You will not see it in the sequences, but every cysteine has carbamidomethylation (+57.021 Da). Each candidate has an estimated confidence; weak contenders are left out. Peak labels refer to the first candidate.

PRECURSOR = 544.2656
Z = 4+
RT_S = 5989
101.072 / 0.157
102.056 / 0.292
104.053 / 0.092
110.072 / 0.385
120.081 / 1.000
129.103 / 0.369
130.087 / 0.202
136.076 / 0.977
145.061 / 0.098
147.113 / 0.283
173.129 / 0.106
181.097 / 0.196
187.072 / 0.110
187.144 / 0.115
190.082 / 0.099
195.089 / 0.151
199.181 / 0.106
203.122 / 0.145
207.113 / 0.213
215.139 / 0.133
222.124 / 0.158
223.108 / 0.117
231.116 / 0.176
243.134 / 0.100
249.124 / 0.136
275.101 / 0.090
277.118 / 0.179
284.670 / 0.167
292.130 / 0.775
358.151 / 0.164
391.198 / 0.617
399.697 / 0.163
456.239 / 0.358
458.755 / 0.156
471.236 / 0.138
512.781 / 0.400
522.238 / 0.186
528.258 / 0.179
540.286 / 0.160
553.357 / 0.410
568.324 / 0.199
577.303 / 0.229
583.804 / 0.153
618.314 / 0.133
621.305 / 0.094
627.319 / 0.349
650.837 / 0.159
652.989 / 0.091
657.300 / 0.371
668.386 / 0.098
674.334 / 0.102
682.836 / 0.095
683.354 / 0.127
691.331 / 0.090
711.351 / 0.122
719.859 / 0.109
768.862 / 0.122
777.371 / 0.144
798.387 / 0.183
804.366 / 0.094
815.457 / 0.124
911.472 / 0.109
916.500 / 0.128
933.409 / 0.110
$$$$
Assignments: immonium Q = 101.072, immonium M = 104.053, immonium H = 110.072, immonium F = 120.081, y1-H2O = 129.103, y1-NH3 = 130.087, immonium Y = 136.076, y1 = 147.113, int VM-CO = 203.122, int VM = 231.116, int TF = 249.124, b2-NH3 = 275.101, b2 = 292.130, b3 = 391.198, y7++ = 458.755, b4 = 522.238, y8++ = 540.286, y4 = 553.357, y9++ = 583.804, y10-H2O++ = 618.314, b5 = 621.305, y10++ = 627.319, y5 = 668.386, y11-NH3++ = 682.836, y12-NH3++ = 711.351, y12++ = 719.859, y13-NH3++ = 768.862, y13++ = 777.371, y6 = 815.457, y7 = 916.500
Match: YQVMVN(deam)GQSSYTFDHRIK
How sure: very strong, 98%
Other candidates: none
Mods: deamidation on N6 | Calculated monoisotopic mass: 2173.0262 Da | Precursor mass error: +3.2 ppm | Intensity explained: 59% | Source protein: Galectin-10 (CLC, Q05315) | Position in protein: 100-117 | Organism: Homo sapiens | Measured neutral mass: 2173.033 Da

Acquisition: This one is from Homo sapiens. Conditions of this sample: method: Q Exactive, LC-MS/MS. The protein sample was treated with trypsin for digestion. Dissociation method: HCD.